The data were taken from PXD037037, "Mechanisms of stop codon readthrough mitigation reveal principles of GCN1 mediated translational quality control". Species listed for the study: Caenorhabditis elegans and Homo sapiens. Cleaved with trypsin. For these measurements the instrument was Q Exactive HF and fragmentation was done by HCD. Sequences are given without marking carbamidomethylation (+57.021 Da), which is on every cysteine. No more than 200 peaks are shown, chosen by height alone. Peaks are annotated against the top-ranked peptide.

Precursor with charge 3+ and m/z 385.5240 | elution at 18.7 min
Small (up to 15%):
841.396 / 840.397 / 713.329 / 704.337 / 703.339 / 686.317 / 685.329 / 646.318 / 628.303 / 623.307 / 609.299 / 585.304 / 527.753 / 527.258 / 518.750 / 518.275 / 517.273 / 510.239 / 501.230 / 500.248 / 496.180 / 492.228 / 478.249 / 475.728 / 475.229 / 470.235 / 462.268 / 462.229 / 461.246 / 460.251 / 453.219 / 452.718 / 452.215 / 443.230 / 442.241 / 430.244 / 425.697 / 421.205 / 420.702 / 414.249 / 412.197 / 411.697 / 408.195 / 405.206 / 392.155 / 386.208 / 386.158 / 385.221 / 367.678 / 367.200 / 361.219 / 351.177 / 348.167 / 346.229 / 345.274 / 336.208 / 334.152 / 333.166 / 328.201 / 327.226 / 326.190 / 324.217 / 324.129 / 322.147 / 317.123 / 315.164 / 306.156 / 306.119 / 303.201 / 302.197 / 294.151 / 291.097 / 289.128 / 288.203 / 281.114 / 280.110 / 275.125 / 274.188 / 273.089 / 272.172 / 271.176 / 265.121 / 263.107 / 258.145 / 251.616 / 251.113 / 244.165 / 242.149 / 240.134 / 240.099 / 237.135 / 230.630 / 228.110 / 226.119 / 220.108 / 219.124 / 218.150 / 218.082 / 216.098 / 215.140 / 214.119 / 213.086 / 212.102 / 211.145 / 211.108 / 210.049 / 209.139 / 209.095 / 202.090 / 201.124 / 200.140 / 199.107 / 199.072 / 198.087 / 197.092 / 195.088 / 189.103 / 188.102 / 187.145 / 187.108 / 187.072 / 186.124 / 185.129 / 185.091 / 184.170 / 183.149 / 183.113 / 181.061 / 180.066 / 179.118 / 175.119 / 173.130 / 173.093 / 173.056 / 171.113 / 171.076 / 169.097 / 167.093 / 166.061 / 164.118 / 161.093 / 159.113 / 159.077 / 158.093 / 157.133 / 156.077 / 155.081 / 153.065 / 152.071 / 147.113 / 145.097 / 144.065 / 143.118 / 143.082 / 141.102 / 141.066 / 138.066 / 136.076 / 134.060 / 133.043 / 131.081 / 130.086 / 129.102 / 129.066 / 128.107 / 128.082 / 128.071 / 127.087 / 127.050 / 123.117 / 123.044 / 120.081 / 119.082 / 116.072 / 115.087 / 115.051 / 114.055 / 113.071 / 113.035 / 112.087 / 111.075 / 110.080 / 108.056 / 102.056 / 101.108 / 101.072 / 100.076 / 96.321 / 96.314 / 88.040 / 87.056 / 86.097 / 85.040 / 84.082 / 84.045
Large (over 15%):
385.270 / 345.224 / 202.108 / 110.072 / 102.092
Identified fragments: immonium E-H2O = 84.05 | immonium L/I = 86.10 | immonium N = 87.06 | immonium E = 102.06 | immonium H = 110.07 | immonium H isotope = 111.08 | immonium R-NH3 = 112.09 | y1-NH3+ = 158.09 | y1+ = 175.12 | a2+ = 188.10 | b2-H2O+ = 198.09 | b2-NH3+ = 199.07 | b2+ = 216.10 | y4++ = 230.63 | y2-NH3+ = 271.18 | y2+ = 288.20 | internal HGE-H2O = 306.12 | b3+ = 315.16 | internal HGE = 324.13 | y3-NH3+ = 328.20 | y3+ = 345.22 | y3+ isotope = 346.23 | internal NVH = 351.18 | y8-H2O++ = 411.70 | y8-H2O++ isotope = 412.20 | y8++ = 420.70 | y8++ isotope = 421.21 | y4-H2O+ = 442.24 | y4-NH3+ = 443.23 | y4+ = 460.25 | y9++ = 470.24 | y5-NH3+ = 500.25 | y5+ = 517.27 | y5+ isotope = 518.28 | y10-NH3++ = 518.75 | y10++ = 527.26 | y6-H2O+ = 628.30 | y6+ = 646.32 | y7-H2O+ = 685.33 | y7-NH3+ = 686.32 | y7+ = 703.34 | y7+ isotope = 704.34 | y8+ = 840.40 | y8+ isotope = 841.40
Sequence: TNVHGEGN[Deamidated]GIR [almost certain]
Formula: C46H75N17O18 | Precursor error: +2.2 ppm | Share of listed intensity explained: 27% | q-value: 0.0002 | Neutral mass: 1153.550 Da | Stretches of unproven order: none